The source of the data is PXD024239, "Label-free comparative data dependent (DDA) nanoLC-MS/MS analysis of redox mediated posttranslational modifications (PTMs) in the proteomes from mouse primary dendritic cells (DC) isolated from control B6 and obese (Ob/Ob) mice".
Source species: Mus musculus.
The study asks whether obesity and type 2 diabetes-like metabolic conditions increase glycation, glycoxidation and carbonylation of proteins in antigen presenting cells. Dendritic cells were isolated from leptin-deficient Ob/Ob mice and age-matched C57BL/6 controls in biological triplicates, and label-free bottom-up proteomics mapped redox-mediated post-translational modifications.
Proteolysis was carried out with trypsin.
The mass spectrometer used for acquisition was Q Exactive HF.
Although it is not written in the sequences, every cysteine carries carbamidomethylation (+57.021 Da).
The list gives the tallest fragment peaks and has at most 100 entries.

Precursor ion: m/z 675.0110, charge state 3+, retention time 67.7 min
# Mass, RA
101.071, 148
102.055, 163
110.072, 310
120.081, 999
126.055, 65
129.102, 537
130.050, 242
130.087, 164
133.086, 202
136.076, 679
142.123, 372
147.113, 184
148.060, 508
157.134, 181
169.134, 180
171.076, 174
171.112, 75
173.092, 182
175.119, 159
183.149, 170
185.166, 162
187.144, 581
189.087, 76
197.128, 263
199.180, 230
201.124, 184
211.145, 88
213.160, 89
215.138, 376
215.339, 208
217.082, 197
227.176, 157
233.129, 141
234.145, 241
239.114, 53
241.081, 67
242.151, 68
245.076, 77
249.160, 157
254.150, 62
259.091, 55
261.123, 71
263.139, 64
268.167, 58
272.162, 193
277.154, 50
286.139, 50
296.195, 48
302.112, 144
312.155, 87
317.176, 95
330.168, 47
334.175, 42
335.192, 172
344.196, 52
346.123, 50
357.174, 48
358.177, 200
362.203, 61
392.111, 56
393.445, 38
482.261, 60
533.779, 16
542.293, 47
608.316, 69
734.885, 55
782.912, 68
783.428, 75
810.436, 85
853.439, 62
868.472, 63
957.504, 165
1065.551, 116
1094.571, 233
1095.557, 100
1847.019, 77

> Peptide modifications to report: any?
No, nothing to report.

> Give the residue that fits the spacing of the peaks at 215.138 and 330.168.
The gap comes to 115.030. The residue that fits is aspartate (D), residue mass 115.027.

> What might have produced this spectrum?
1) ITDEPPYIHFLNTFTSK, 0.99

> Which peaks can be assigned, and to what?
y1 at 147.113, y2 at 234.145, y3 at 335.192, y4 at 482.261, y7 at 810.436, y8 at 957.504, y9 at 1094.571, y13^2 at 782.912, b2 at 215.138, b3 at 330.168, y1-H2O at 129.102, y1-NH3 at 130.087, b2-H2O at 197.128, b3-H2O at 312.155, a2 at 187.144, int(TDE) at 346.123, int(PPY) at 358.177, int(PPYIH) at 608.316, immonium E at 102.055, immonium H at 110.072, immonium F at 120.081, immonium Y at 136.076

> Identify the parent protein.
Coronin-1B (Coro1b, Q9WUM3), residues 297 to 313.

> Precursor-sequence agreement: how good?
The theoretical m/z is 675.0106, which gives an error of +0.7 ppm.

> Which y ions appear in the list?
y1, y2, y3, y4, y7, y8, y9 and y13.